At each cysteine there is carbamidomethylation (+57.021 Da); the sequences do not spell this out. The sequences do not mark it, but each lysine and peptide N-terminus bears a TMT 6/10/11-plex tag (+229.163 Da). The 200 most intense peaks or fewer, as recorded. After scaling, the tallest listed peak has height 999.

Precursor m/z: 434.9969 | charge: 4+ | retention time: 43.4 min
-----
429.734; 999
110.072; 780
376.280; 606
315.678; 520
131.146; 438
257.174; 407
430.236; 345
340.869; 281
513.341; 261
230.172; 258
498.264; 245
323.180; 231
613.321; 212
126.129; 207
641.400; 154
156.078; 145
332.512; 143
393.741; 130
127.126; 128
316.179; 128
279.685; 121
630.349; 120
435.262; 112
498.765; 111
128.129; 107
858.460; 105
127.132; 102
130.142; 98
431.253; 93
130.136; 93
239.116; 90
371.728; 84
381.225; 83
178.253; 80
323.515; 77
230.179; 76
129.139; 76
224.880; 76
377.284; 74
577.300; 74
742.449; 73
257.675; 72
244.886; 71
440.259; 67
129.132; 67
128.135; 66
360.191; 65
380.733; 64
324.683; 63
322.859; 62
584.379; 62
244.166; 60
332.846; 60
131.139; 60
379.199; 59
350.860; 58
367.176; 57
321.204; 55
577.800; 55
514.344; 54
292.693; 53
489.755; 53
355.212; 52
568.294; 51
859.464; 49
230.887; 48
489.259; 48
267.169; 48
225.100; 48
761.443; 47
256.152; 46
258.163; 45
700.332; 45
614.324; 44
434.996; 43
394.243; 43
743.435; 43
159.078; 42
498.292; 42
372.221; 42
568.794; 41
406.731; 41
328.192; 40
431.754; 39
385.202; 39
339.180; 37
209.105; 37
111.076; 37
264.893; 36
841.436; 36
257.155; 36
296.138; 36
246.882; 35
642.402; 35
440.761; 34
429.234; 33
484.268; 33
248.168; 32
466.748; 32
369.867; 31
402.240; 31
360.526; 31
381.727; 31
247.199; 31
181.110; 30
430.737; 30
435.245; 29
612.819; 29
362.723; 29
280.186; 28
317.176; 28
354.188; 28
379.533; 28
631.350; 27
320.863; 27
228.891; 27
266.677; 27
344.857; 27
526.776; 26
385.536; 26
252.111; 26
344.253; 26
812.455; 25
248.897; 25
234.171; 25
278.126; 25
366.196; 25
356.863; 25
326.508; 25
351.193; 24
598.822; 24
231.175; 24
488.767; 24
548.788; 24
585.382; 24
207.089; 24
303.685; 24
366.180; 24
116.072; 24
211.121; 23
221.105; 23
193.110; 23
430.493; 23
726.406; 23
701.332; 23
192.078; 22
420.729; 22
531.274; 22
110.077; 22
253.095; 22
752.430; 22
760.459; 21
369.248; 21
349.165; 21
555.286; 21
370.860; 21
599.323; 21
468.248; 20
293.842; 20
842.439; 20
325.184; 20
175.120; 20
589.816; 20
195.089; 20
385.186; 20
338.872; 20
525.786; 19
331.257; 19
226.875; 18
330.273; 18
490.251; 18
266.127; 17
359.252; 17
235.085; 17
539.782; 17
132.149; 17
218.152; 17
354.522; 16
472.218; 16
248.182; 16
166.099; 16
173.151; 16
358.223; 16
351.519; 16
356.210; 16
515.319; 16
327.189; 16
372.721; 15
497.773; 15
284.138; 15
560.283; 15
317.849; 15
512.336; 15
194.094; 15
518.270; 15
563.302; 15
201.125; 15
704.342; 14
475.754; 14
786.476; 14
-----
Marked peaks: 376.280 y1 | 513.341 y2 | 257.174 y2^2 | 584.379 y3 | 292.693 y3^2 | 641.400 y4 | 321.204 y4^2 | 742.449 y5 | 371.728 y5^2 | 440.259 y6^2 | 293.842 y6^3 | 497.773 y7^2 | 515.319 b2 | 258.163 b2^2 | 630.349 b3 | 315.678 b3^2 | 743.435 b4 | 372.221 b4^2 | 858.460 b5 | 429.734 b5^2 | 498.264 b6^2 | 332.512 b6^3 | 548.788 b7^2 | 366.196 b7^3 | 577.300 b8^2 | 385.202 b8^3 | 612.819 b9^2 | 359.252 y1-17 | 362.723 y5-18^2 | 431.253 y6-18^2 | 488.767 y7-18^2 | 498.292 b2-17 | 613.321 b3-17 | 726.406 b4-17 | 841.436 b5-17 | 420.729 b5-18^2 | 489.259 b6-18^2 | 489.755 b6-17^2 | 539.782 b7-18^2 | 568.294 b8-18^2 | 430.493 precursor-18^4 | 434.996 precursor^4 | 159.078 internal TG | 181.110 internal AH-28 | 209.105 internal AH | 211.121 internal HT-28 | 221.105 internal HT-18 | 225.100 internal N[Deamidated]H-28 | 239.116 internal HT | 253.095 internal N[Deamidated]H | 266.127 internal GAH | 278.126 internal HTG-18 | 296.138 internal HTG | 366.180 internal LN[Deamidated]H | 367.176 internal HTGA | 110.072 imm(H) | 230.172 tag ion | 126.129 tag reporter | 127.126 tag reporter | 127.132 tag reporter | 128.129 tag reporter | 128.135 tag reporter | 129.132 tag reporter | 129.139 tag reporter | 130.136 tag reporter | 130.142 tag reporter | 131.139 tag reporter | 131.146 tag reporter | 111.076 imm(H)+i | 132.149 tag reporter+i | 231.175 tag ion+i | 257.675 y2^2+i | 316.179 b3^2+i | 332.846 b6^3+i | 372.721 b4^2+i | 377.284 y1+i | 385.536 b8^3+i | 430.236 b5^2+i | 430.737 b5^2+2i | 431.754 y6-18^2+i | 435.245 precursor^4+i | 440.761 y6^2+i | 498.765 b6^2+i | 514.344 y2+i | 568.794 b8-18^2+i | 577.800 b8^2+i | 585.382 y3+i | 614.324 b3-17+i | 631.350 b3+i | 642.402 y4+i | 842.439 b5-17+i | 859.464 b5+i
Possible identities:
* REDLN[Deamidated]HTGAHK | near certain, 99%
Modified residues: deamidation on N5
Elemental formula: C68[13C]8H123N21[15N]2O23
Theoretical neutral mass: 1735.9371 Da
Share of listed intensity explained: 69%
Backbone bonds with an ion: 9 of 10
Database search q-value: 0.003
From protein: Tryptophan synthase beta chain (trpB, B8FVH6)
Protein positions: 84-94
Organism: Desulfitobacterium hafniense
Precursor neutral mass: 1735.958 Da

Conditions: Taxon: Desulfitobacterium hafniense DCB-2. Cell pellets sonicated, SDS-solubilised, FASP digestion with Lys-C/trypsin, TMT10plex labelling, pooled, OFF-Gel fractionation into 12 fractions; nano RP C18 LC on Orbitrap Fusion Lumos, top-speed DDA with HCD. Conditions of this sample: strain: DCB-2; material: cells; extract: OFF-Gel peptide fraction; fraction: 08. The peptides come from proteins digested with trypsin. Spectra from Orbitrap Fusion Lumos, fragmentation method HCD.